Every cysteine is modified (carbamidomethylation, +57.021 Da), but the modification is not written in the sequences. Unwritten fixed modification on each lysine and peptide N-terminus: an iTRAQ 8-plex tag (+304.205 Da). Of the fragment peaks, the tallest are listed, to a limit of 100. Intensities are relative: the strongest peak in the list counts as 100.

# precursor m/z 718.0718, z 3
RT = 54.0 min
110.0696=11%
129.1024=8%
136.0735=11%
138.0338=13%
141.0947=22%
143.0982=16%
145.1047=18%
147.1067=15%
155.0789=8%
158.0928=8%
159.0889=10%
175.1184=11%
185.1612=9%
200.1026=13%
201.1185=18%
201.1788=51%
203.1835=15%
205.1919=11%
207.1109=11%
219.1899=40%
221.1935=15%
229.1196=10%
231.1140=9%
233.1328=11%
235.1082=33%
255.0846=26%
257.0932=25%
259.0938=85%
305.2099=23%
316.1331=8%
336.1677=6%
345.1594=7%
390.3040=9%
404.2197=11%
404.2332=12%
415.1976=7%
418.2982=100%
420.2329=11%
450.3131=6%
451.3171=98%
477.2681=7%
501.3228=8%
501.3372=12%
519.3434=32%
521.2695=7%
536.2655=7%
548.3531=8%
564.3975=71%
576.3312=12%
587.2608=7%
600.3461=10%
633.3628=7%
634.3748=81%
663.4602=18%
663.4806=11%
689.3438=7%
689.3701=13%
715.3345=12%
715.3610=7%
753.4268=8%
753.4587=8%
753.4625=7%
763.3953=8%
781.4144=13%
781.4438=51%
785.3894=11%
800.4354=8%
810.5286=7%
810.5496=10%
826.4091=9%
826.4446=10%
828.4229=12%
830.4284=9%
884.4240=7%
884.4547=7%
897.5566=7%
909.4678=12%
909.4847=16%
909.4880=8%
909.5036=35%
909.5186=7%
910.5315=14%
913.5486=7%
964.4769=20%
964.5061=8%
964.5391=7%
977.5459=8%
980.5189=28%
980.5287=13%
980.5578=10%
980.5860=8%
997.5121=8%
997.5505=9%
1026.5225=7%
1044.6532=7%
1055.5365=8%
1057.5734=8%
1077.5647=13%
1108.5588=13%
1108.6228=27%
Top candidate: LTN[+0.9840]FQAQFSFVIK [99%]
Chemical formula: C88[13C]14H158N22[15N]2O26
Error: -11.8 ppm
Backbone bonds with an ion: 12 of 12
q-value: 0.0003
Assigned peaks: {"390.3040": "a1", "418.2982": "b1", "451.3171": "y1", "501.3372": "b2-H2O", "519.3434": "b2", "564.3975": "y2", "634.3748": "b3", "663.4806": "y3", "781.4438": "b4", "810.5286": "y4", "897.5566": "y5", "909.5036": "b5", "980.5287": "b6", "1044.6532": "y6"}

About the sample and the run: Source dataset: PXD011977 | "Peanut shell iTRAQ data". Sample organism: Arachis hypogaea. The sample: run type: fraction series; material: shell; extract: high-pH reversed-phase peptide fraction; itraq channels: mixed treatment conditions. The digesting enzyme was trypsin. Spectra from TripleTOF 5600.